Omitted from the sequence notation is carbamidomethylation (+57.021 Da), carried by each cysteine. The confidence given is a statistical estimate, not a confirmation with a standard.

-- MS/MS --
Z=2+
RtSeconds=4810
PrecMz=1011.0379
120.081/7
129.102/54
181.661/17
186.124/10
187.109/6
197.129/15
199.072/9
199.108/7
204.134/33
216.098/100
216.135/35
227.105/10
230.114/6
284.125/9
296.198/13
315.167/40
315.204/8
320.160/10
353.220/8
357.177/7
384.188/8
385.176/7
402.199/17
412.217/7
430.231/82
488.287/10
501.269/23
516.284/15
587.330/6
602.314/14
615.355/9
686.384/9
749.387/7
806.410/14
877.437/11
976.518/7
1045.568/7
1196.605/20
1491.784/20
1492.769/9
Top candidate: TNVSKPVVGYVAGFTAPEGK
How sure: 99%
Modified residues: none
Elemental formula: C92H145N23O28
Error: -0.8 ppm
Cleavages seen: 13 of 19
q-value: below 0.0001
From protein: Succinate--CoA ligase [ADP-forming] subunit alpha (sucD, P9WGC7)
Location: 236-255
Protein's organism: Mycobacterium tuberculosis
Neutral mass: 2020.061 Da
Order taken from the database: T1-N2, P6-V8, G9-Y10, P17-E18, G19-K20
Interpreted peaks:
  120.08 immonium F
  129.10 y1-H2O
  186.12 y2-H2O
  187.11 y2-NH3
  197.13 PV internal
  199.07 b2-NH3
  199.11 PE-CO internal
  204.13 y2
  216.10 b2
  216.14 SK internal
  227.11 PE internal
  284.13 PEG internal
  296.20 PVV internal
  315.17 b3
  315.20 VSK internal
  320.16 VGY internal
  353.22 PVVG internal
  384.19 b4-H2O
  385.18 b4-NH3
  402.20 b4
  412.22 y4-H2O
  430.23 y4
  501.27 y5
  516.28 PVVGY internal
  602.31 y6
  615.36 PVVGYV internal
  749.39 y7
  806.41 y8
  877.44 y9
  976.52 y10
  1045.57 b10
  1196.61 y12
  1491.78 y15

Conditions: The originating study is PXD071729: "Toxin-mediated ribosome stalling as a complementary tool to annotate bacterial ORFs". The material is from Mycobacterium tuberculosis H37Rv. Protein cleavage by trypsin. MS/MS acquired on Orbitrap Eclipse.